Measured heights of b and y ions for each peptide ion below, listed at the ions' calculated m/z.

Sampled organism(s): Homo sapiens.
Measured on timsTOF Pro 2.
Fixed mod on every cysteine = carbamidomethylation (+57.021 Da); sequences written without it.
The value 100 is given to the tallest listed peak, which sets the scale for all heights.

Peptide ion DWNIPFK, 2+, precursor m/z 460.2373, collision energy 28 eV
294.181 23 y2
302.114 16 b2
391.234 100 y3
416.156 7 b3
504.318 8 y4
529.241 8 b4
618.361 30 y5

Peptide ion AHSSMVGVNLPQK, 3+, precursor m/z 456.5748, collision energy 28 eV
209.103 14 b2
275.171 10 y2
296.135 16 b3
307.142 14 b6²⁺
372.224 100 y3
383.167 22 b4
385.187 8 b8²⁺
442.208 19 b9²⁺
485.308 15 y4
498.750 18 b10²⁺
514.208 26 b5
599.351 36 y5
613.276 14 b6
670.298 35 b7
698.420 8 y6
755.441 34 y7
769.366 9 b8
883.409 8 b9

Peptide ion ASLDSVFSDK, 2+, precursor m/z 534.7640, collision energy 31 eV
262.140 42 y2
349.172 78 y3
387.187 30 b4
474.219 20 b5
496.240 88 y4
595.309 47 y5
682.341 79 y6
720.356 20 b7
797.368 100 y7
910.452 79 y8
997.484 20 y9

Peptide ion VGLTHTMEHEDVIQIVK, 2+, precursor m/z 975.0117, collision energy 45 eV
359.265 36 y3
487.324 79 y4
508.288 41 b5
600.408 17 y5
609.336 41 b6
699.476 17 y6
740.376 100 b7
869.419 79 b8
1006.477 17 b9
1080.605 19 y9
1135.520 36 b10

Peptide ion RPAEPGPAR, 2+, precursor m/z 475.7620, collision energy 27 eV
325.198 44 b3
400.230 66 y4
454.241 100 b4
497.283 73 y5
608.315 92 b6
794.416 17 y8

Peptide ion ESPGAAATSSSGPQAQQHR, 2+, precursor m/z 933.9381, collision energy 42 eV
312.178 100 y2
442.193 10 b5
513.230 45 b6
568.295 26 y4
584.267 37 b7
639.332 43 y5
685.315 22 b8
864.443 24 y7
921.465 10 y8
1008.497 32 y9
1182.561 24 y11
1228.544 10 b14
1354.646 10 y13

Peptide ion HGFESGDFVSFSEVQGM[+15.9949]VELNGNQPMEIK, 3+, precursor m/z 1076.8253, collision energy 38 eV
389.239 91 y3
488.712 77 b9²⁺
617.333 100 y5
636.816 49 y11²⁺
686.350 59 y12²⁺
730.279 55 b7
759.868 36 y13²⁺
859.434 57 y7
929.391 68 b17²⁺
976.416 16 b9
1083.514 75 y19²⁺
1157.010 72 b21²⁺
1272.625 36 y11
1306.572 33 b24²⁺

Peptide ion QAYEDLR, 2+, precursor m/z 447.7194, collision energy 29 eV
200.103 15 b2
288.203 53 y2
363.166 5 b3
403.230 69 y3
532.273 37 y4
695.336 100 y5
766.373 23 y6

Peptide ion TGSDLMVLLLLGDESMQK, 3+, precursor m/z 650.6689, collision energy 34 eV
493.244 25 y4
622.286 30 y5
704.328 90 b7
907.419 100 y8
1020.503 52 y9

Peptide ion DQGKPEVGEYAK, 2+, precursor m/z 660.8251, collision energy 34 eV
244.093 72 b2
301.114 56 b3
381.213 18 y3
510.256 66 y4
567.277 66 y5
655.305 16 b6
666.346 85 y6
754.373 39 b7
795.388 46 y7
811.394 36 b8
892.441 100 y8
940.437 46 b9
1020.536 54 y9
1077.557 57 y10
1103.500 39 b10

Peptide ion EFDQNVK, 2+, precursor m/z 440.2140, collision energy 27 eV
246.181 33 y2
277.118 16 b2
360.224 20 y3
488.283 40 y4
603.310 100 y5
750.378 48 y6

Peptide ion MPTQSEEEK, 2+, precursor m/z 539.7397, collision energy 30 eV
330.148 36 b3
405.198 58 y3
621.273 81 y5
674.281 66 b6
749.331 60 y6
850.379 100 y7
947.432 15 y8